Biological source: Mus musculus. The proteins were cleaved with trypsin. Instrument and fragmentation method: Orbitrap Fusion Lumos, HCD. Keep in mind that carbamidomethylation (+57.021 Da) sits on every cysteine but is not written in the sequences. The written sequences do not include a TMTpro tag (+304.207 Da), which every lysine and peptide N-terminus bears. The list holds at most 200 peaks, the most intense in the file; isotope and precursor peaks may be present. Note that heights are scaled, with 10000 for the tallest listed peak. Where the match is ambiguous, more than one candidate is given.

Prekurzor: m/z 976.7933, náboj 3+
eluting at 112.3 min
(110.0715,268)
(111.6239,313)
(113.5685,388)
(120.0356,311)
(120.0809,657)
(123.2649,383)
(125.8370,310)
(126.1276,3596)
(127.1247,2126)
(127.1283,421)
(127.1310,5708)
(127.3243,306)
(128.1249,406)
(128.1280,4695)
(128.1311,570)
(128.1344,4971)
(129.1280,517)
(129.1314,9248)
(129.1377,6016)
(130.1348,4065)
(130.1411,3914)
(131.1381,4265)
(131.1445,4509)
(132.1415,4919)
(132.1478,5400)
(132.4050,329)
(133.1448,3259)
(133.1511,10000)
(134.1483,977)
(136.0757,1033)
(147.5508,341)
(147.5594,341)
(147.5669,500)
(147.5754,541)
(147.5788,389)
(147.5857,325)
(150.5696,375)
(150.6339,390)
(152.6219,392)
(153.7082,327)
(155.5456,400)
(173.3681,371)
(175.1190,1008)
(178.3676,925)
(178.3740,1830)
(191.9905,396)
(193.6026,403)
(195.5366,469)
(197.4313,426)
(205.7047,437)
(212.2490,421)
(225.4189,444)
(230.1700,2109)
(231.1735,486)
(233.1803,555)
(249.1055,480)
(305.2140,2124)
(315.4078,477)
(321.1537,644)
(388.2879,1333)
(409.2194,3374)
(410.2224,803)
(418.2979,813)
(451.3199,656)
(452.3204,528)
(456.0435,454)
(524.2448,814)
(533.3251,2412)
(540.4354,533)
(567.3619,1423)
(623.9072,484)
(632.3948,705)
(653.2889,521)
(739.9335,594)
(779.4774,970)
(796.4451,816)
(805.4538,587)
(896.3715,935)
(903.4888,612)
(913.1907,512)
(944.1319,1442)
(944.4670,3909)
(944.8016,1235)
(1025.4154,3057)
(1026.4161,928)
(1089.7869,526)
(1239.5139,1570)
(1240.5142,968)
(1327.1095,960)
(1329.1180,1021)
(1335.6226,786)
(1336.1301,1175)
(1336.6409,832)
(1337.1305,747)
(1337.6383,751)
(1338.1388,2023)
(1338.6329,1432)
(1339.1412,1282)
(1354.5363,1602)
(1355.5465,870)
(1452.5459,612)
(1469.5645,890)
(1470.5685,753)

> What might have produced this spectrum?
LDVKS(+79.97)IDDDVDENEEDAYR
Estimated confidence: 0.99

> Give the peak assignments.
tag reporter 126.1276 | tag reporter 127.1247 | tag reporter 127.1283 | tag reporter 127.1310 | tag reporter 128.1249 | tag reporter 128.1280 | tag reporter 128.1311 | tag reporter 128.1344 | tag reporter 129.1280 | tag reporter 129.1314 | tag reporter 129.1377 | tag reporter 130.1348 | tag reporter 130.1411 | tag reporter 131.1381 | tag reporter 131.1445 | tag reporter 132.1415 | tag reporter 132.1478 | tag reporter 133.1448 | tag reporter 133.1511 | tag reporter 134.1483 | immonium Y 136.0757 | y1 175.1190 | intact tag 305.2140 | y2-17 321.1537 | y3 409.2194 | y3 13C 410.2224 | b1 418.2979 | y4 524.2448 | b2 533.3251 | b5-98^2+ 567.3619 | b6-98^2+ 623.9072 | b3 632.3948 | y5 653.2889 | b9-98^2+ 796.4451 | y7 896.3715 | b11-98^2+ 903.4888 | p-98^3+ 944.1319 | p-98^3+ 13C 944.4670 | p-98^3+ 13C2 944.8016 | y8 1025.4154 | y8 13C 1026.4161 | y10 1239.5139 | y10 13C 1240.5142 | y11 1354.5363 | y11 13C 1355.5465 | y12-17 1452.5459 | y12 1469.5645 | y12 13C 1470.5685